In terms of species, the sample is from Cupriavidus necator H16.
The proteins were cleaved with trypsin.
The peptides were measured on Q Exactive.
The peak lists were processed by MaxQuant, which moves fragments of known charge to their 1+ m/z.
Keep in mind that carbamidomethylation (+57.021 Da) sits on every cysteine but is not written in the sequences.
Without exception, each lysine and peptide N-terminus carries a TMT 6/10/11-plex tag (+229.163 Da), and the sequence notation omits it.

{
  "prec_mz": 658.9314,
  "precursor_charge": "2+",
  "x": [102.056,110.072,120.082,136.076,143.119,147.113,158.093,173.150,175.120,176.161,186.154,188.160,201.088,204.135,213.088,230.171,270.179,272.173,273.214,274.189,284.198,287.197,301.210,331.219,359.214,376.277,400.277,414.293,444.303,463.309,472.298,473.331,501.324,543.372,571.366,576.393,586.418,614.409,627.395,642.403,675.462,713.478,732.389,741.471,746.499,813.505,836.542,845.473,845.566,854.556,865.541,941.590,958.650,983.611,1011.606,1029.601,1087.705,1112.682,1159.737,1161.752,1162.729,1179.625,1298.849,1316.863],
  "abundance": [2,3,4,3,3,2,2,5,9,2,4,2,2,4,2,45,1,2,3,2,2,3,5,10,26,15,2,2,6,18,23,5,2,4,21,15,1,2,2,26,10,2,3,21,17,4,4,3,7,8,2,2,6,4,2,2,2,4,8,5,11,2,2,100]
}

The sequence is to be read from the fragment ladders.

The 2+ precursor ion, m/z 658.9314, has neutral mass 1315.848 Da.

The y ladder begins at 19.018 (water plus a proton) and is read from the C-terminus:
y1 376.277: +357.259 = K(+229.16)
y2 463.309: +87.032 = S
y3 576.393: +113.084 = L/I
y4 675.462: +99.069 = V
y5 746.499: +71.037 = A
y6 845.566: +99.067 = V
y7 958.650: +113.084 = L/I
Remaining mass between the last y ion and MH+: 358.21 = E with the terminal +229.16

b series | from N-terminus | start H+ (1.007):
b1 359.214: +358.207 = E with the terminal +229.16
b2 472.298: +113.084 = L/I
b3 571.366: +99.068 = V
b4 642.403: +71.037 = A
b5 741.471: +99.068 = V
b6 854.556: +113.085 = L/I
b7 941.590: +87.034 = S
MH+ less water exceeds the last b ion by 357.25, corresponding to K(+229.16)

Calculated mass 1315.848 Da; matched peptide ELVAVISK. The masses do not tell L from I, so that choice is not read from the ladders.

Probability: 99%
Fragment matches: 102.056 -> imm(E); 230.171 -> tag ion; 284.198 -> int LVA; 331.219 -> a1; 359.214 -> b1; 376.277 -> y1; 444.303 -> a2; 463.309 -> y2; 472.298 -> b2; 543.372 -> a3; 571.366 -> b3; 576.393 -> y3; 614.409 -> a4; 642.403 -> b4; 675.462 -> y4; 713.478 -> a5; 741.471 -> b5; 746.499 -> y5; 836.542 -> b6-18; 845.566 -> y6; 854.556 -> b6; 941.590 -> b7; 958.650 -> y7; 1316.863 -> precursor